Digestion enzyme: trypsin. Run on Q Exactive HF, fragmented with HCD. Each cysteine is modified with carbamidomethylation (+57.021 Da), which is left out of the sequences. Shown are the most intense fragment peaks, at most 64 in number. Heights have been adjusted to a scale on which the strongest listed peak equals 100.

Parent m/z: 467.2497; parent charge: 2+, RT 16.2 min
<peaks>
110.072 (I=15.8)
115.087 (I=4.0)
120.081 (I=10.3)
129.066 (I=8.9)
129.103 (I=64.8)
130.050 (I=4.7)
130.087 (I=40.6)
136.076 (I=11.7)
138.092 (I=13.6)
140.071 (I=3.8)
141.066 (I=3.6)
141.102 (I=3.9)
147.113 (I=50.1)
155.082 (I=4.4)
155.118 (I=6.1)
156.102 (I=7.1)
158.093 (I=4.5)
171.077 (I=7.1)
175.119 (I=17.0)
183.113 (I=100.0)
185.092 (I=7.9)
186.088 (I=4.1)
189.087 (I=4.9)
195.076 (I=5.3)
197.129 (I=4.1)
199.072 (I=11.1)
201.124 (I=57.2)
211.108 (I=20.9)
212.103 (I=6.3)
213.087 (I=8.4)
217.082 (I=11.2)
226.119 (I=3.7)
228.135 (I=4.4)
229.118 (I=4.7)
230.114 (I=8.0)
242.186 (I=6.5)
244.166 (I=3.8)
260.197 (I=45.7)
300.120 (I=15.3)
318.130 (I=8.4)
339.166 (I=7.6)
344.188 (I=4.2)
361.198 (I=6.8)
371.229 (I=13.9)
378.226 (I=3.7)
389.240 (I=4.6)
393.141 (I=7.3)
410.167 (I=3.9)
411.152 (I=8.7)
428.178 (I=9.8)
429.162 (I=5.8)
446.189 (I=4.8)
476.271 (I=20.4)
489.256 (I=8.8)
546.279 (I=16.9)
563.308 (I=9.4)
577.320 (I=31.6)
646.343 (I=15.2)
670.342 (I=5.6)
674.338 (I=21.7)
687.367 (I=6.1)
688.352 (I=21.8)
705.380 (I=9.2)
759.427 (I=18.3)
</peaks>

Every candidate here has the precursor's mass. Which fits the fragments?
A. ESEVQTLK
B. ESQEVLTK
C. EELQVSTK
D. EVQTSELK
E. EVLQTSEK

Select D (EVQTSELK).

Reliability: near certain
Interpreted peaks:
- y1-H2O, 129.103
- y1-NH3, 130.087
- y1, 147.113
- a2, 201.124
- b2-H2O, 211.108
- b2, 229.118
- y2-H2O, 242.186
- y2, 260.197
- internal TSE-H2O, 300.120
- internal TSE, 318.130
- b3-H2O, 339.166
- y6-H2O(2+), 344.188
- y3-H2O, 371.229
- y3, 389.240
- internal QTSE, 446.189
- y4, 476.271
- y5, 577.320
- y6-H2O, 687.367
- y6-NH3, 688.352
- y6, 705.380